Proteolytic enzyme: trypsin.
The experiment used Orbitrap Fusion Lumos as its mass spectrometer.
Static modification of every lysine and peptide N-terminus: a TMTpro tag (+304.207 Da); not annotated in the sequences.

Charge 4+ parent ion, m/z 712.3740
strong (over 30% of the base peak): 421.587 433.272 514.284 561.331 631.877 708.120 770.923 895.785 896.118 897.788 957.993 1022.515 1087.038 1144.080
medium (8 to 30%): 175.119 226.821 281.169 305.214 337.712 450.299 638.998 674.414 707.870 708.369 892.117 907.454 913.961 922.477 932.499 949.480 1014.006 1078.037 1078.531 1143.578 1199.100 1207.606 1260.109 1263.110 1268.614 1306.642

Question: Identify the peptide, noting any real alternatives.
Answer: QQIEEATSDYDREKLQER
Chance of being right: 99%
Close rivals: none close

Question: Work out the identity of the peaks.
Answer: 175.119 y_1+, 305.214 intact tag, 421.587 y_7+++, 433.272 b_1+, 514.284 y_9+++, 561.331 b_2+, 631.877 y_7++, 638.998 y_13+++, 674.414 b_3+, 707.870 parent-H2O++++, 708.120 parent-NH3++++, 708.369 parent-NH3++++ M+1, 770.923 y_9++, 913.961 y_12-NH3++, 922.477 y_12++, 932.499 b_5+, 949.480 y_13-NH3++, 957.993 y_13++, 1014.006 y_14-NH3++, 1022.515 y_14++, 1078.037 y_15-H2O++, 1078.531 y_15-NH3++, 1087.038 y_15++, 1143.578 y_16++, 1144.080 y_16++ M+1, 1199.100 y_17-NH3++, 1207.606 y_17++, 1306.642 b_9+

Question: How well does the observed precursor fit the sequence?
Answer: The calculated m/z comes out at 712.3749, for an error of -1.2 ppm.

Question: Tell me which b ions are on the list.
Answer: b1, b2, b3, b5 and b9.

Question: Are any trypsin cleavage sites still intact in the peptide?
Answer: Missed cleavages: 2; C-terminal to R12 and K14.